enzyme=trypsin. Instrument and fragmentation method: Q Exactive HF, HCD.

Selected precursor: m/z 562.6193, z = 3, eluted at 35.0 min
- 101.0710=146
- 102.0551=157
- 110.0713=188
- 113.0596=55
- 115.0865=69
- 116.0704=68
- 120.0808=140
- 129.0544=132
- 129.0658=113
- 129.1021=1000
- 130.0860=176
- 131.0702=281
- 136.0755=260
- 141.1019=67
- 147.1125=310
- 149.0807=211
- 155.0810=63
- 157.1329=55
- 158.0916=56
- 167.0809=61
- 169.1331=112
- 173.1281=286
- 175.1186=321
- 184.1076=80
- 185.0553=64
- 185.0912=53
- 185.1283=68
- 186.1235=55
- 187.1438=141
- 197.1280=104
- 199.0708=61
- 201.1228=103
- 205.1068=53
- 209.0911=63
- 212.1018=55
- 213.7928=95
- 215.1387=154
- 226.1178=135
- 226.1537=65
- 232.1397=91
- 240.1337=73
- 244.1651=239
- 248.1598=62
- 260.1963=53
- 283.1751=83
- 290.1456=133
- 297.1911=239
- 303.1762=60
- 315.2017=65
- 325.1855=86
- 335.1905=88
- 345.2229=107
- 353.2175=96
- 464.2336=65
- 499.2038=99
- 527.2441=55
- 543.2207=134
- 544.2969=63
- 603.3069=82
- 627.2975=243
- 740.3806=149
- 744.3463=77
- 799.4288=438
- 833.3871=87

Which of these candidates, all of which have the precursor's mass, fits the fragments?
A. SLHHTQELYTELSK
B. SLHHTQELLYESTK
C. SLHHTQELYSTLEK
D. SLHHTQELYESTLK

B.

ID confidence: high, 99%
Peak annotations:
immonium Q: 101.0710
immonium E: 102.0551
immonium H: 110.0713
y2-NH3 2+: 116.0704
y1-H2O: 129.1021
y1-NH3: 130.0860
immonium Y: 136.0755
y1: 147.1125
a2: 173.1281
b2: 201.1228
y2: 248.1598
y3: 335.1905
y4: 464.2336
y5: 627.2975
y6: 740.3806
b7: 833.3871